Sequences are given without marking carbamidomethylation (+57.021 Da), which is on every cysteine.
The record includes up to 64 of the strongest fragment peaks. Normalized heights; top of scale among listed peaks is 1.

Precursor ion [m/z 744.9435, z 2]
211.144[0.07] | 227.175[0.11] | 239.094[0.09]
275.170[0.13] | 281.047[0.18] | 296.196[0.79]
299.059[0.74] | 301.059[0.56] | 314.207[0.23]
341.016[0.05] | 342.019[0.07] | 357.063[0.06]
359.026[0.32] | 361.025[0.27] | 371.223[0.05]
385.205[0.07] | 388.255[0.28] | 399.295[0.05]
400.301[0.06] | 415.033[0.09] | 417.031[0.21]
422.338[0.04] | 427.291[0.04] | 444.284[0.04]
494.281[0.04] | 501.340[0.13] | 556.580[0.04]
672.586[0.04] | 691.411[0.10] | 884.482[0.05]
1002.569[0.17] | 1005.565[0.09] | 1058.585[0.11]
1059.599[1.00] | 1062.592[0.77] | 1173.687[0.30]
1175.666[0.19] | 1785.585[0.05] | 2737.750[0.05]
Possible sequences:
* ISLIGSNLW[+3.9949]IIQK	0.90
Modified residues: oxidation to kynurenine on W9; Chemical formula: C69H117N17O19; Calculated monoisotopic mass: 1487.8712 Da; Mass error: +0.9 ppm; Bond coverage: 7 of 12; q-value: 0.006; Protein: SusC-like TonB-dependent receptor (Fjoh_0403, A5FMY7); Protein positions: 1032-1044; Residues whose order the peaks leave open: I1-L3, S6-L8, Q12-K13
Peak annotations: 275.170 (y2), 388.255 (y3), 501.340 (y4), 691.411 (y5), 1005.565 (y8), 1062.592 (y9), 1175.666 (y10), 314.207 (b3), 427.291 (b4), 371.223 (y3-17), 494.281 (y8-18(2+)), 296.196 (b3-18), 399.295 (a4)

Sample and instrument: Sample origin: Flavobacterium johnsoniae. Sample details: strain: CJ1827 (streptomycin-resistant derivative of ATCC 17061); material: cell lysate; medium: Casitone Yeast Extract (CYE); extract: anti-GFP co-immunoprecipitation after DSSO cross-linking. Protease used: trypsin. What were the spectra measured on? Q Exactive Plus. Fragment m/z values are singly charged equivalents where a charge could be assigned, and as recorded otherwise.